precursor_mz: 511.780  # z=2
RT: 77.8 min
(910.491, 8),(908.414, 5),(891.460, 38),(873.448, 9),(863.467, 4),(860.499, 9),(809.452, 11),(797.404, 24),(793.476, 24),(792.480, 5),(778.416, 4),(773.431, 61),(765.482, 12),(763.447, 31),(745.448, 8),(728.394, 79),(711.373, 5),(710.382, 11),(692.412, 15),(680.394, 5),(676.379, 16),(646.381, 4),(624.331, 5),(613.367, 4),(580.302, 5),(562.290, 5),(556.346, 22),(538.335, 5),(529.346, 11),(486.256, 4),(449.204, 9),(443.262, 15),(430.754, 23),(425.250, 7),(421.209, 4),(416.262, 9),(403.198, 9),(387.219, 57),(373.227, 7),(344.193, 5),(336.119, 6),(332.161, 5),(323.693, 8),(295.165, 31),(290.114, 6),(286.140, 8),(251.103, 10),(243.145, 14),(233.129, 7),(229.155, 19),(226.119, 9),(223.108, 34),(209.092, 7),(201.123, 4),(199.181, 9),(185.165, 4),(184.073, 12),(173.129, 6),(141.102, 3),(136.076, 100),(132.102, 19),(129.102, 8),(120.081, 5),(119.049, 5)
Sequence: NKTVIGDYL
Chance of being right: 0.99
Competing matches: none
Molecular formula: C46H75N11O15; Bonds covered: 7 of 8; Protein: Cytohesin-3 (CYTH3, O43739); Position in protein: 112-120; Protein's organism: Homo sapiens; Precursor neutral mass: 1021.545 Da; Order not fixed by the main ion series: N1-K2
Marked peaks: y(1) at 132.102, imm Y at 136.076, internal TV-28 at 173.129, internal TV at 201.123, b(2)-17 at 226.119, b(2) at 243.145, internal IGD at 286.140, y(2) at 295.165, internal GDY at 336.119, b(3) at 344.193, b(4)-18 at 425.250, b(4) at 443.262, y(4)-18 at 449.204, b(5)-18 at 538.335, b(5) at 556.346, y(5)-18 at 562.290, y(5) at 580.302, b(6) at 613.367, b(7)-18 at 710.382, b(7)-17 at 711.373, b(7) at 728.394, a(8) at 863.467, b(8)-18 at 873.448, b(8) at 891.460
Another precursor seems to contribute: YPAYLGARL/2 at m/z 512.29, with b(3) at 332.161, y(4) at 416.262, y(5) at 529.346, y(6) at 692.412, y(7) at 763.447, y(8) at 860.499

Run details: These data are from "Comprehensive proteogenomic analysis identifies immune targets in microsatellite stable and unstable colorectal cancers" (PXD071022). Species of origin: Homo sapiens. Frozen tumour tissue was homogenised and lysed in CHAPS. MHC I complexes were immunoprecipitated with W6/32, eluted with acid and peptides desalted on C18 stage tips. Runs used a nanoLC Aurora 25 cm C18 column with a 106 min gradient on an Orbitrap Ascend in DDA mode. Sample conditions: material: primary tumor tissue (colon); clinical group: colorectal adenocarcinoma; extract: HLA class I peptides (W6/32 immunoprecipitation). Keep in mind that nobody digested this sample with a protease before measuring it. Tandem mass spectra were obtained on Orbitrap Ascend.